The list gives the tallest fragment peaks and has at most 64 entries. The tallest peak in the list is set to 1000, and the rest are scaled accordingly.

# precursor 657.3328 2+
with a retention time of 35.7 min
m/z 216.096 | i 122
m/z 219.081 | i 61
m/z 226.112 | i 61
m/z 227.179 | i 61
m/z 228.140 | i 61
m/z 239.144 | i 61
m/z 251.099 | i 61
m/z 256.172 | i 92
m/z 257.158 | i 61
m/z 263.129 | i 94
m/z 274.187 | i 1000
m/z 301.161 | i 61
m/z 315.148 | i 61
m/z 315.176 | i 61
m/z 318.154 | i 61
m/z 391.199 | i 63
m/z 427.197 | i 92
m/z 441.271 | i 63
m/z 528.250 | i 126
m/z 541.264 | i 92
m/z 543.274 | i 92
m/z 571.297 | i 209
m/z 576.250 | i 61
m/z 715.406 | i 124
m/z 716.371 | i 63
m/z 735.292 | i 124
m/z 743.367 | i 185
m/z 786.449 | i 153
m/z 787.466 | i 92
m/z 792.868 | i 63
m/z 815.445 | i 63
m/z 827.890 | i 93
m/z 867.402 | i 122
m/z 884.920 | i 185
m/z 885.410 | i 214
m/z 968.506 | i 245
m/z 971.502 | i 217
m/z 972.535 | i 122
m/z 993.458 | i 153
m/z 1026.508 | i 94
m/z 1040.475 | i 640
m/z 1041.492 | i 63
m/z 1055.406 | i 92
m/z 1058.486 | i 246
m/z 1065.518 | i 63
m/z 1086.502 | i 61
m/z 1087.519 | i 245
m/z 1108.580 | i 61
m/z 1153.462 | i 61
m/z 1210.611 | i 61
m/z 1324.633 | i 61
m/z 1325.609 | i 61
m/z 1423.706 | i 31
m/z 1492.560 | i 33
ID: VRWEPAEGDVR
Certainty: 90%
Could also be: -
Modified residues: none; Elemental formula: C57H88N18O18; Explained intensity: 36%; Backbone bonds with an ion: 3 of 10; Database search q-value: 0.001
Fragment assignments: 256.172 is b2; 257.158 is y2-NH3; 274.187 is y2; 315.148 is y6-NH3^2+; 571.297 is b4; 743.367 is y7; 1040.475 is b9; 1058.486 is y9

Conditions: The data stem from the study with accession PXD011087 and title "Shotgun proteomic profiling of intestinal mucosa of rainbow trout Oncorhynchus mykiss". Sample: Oncorhynchus mykiss. Conditions of this sample: material: posterior intestinal mucosa; treatment: Yersinia ruckeri biotype 1 (CSF007-82) bath exposure; time: 3 days post exposure; extract: FASP tryptic digest. The proteins underwent trypsin digestion. MS used: TripleTOF 5600.